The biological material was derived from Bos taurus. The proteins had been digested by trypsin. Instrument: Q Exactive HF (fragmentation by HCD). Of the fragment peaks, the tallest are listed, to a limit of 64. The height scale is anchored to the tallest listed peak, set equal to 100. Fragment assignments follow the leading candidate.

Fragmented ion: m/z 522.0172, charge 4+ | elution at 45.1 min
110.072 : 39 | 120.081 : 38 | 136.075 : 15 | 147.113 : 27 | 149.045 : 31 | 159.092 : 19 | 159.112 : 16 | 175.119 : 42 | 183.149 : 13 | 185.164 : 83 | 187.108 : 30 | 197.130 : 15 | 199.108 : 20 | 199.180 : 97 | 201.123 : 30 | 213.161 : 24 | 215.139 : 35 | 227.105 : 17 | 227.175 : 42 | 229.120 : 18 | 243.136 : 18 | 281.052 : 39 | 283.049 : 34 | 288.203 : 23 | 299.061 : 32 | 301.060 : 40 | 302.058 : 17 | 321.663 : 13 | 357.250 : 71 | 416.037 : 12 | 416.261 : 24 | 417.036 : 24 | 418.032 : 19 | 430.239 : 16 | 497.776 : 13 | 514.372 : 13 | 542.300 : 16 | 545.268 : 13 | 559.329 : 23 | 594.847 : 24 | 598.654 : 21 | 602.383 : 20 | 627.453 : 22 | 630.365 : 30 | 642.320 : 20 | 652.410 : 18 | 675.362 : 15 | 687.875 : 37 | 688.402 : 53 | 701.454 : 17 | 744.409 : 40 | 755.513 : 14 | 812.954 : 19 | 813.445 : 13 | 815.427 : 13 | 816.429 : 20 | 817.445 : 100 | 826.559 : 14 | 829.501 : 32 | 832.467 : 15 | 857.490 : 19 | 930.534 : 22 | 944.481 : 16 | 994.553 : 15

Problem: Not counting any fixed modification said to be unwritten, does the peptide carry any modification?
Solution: Yes, list carbamidomethylation on C2.

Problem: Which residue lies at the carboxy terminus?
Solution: Arginine, i.e. R.

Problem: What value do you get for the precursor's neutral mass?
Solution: 2084.040 Da. Working: subtract the proton mass 1.00728 from the m/z, then multiply by 4.

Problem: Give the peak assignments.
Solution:
- y1, 175.12
- y13 2+, 744.41
- imm(H), 110.07
- imm(F), 120.08
- y12 2+, 687.88
- y11 2+, 630.37
- y10 2+, 594.85
- y3, 416.26
- y9 2+, 559.33
- y2, 288.20
- imm(W), 159.09
- y14 2+, 812.95
- y14 3+, 542.30

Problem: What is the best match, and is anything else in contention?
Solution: NC(+57.02)WHLDAATRPSFLQLR [0.99]

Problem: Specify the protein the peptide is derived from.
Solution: Tyrosine-protein kinase CSK (CSK, Q0VBZ0), residues 421 to 437.